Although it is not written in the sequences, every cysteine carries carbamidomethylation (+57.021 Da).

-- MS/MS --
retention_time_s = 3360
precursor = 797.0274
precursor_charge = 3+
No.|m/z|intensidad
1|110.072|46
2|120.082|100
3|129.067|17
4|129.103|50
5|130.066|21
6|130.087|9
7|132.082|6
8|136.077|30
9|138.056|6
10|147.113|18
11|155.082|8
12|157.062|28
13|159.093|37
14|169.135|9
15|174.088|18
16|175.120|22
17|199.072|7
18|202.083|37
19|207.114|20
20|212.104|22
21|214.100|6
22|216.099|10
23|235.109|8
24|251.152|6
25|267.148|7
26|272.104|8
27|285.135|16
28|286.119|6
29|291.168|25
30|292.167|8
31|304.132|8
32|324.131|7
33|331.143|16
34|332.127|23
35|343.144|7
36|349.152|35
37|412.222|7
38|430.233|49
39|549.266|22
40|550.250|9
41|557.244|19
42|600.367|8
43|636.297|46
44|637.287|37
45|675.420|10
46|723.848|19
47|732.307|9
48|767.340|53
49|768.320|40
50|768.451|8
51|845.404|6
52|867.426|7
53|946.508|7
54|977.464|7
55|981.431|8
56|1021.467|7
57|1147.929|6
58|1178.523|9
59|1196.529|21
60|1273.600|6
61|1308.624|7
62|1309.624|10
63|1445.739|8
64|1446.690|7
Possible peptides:
#1 NSFSSSWFHLNTN[+0.9840]VMSGSNGSK - 0.40
#2 NSFSSSWFHLNTNVMSGSN[+0.9840]GSK - 0.40
#3 NSFSSSWFHLN[+0.9840]TNVMSGSNGSK - 0.15
The doubt is over which residue is modified.
Protein match: ADP-ribose pyrophosphatase, mitochondrial (NUDT9, Q9BW91)
Peak labels (best match): y1 +K (147.11) | y3 +GS (291.17) | y6 +GSN (549.27) | y7 +S (636.30) | y8 +M (767.34) | y10 +N[+0.9840]V (981.43) | y12 +NT (1196.53) | y13 +L (1309.62) | y14^2 +H (723.85) | b2 +NS (202.08) | b3 +F (349.15) | y1-H2O (129.10) | y1-NH3 (130.09) | y12-H2O (1178.52) | b3-H2O (331.14) | b3-NH3 (332.13) | a2 (174.09) | internal-SF-CO (207.11) | internal-NT (216.10) | internal-SF (235.11) | internal-HL (251.15) | internal-FH (285.14) | immonium H (110.07) | immonium F (120.08) | immonium W (159.09)

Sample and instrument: Taxonomy: Homo sapiens. Proteins were proteolysed with trypsin. Fragment ions were generated by HCD.